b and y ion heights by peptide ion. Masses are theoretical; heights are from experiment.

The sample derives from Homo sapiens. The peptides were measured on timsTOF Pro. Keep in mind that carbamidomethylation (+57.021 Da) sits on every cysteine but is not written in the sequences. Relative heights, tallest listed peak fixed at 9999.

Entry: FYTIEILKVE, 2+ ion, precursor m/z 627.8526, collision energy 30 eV
```text
944.566(9999) [y8]
412.187(7812) [b3]
488.308(5522) [y4]
730.435(4895) [y6]
1107.645(3855) [b9]
1107.630(3332) [y9]
311.139(2812) [b2]
375.224(2500) [y3]
767.397(2500) [b6]
843.519(2187) [y7]
601.392(1875) [y5]
```

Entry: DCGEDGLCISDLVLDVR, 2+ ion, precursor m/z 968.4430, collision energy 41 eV
```text
274.187(9999) [y2]
1189.625(7480) [y10]
634.177(7045) [b6]
916.510(6259) [y8]
502.298(6000) [y4]
747.261(5478) [b7]
462.129(5302) [b4]
714.451(5302) [y6]
1474.757(4782) [y13]
276.065(4433) [b2]
1029.594(4433) [y9]
1107.408(4260) [b10]
1662.699(4087) [b15]
1222.435(3999) [b11]
601.367(3217) [y5]
333.086(3044) [b3]
389.214(3044) [y3]
1603.800(3044) [y14]
907.292(2868) [b8]
1434.588(2783) [b13]
829.478(2435) [y7]
1020.376(2435) [b9]
577.156(2347) [b5]
1335.519(1913) [b12]
1359.730(1565) [y12]
1302.709(782) [y11]
```

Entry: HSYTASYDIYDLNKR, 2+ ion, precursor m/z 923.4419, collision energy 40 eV
```text
647.278(9999) [b6]
1458.722(4384) [y12]
1036.542(4211) [y8]
1286.638(4211) [y10]
560.246(3859) [b5]
1621.786(3859) [y13]
530.341(1578) [y4]
```

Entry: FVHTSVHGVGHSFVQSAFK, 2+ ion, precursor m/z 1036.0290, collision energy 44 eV
```text
580.309(9999) [y5]
452.250(6523) [y4]
485.251(6376) [b4]
1263.648(3623) [y12]
1586.807(3044) [y15]
964.500(2898) [b9]
913.478(1883) [y8]
1245.612(1305) [b12]
```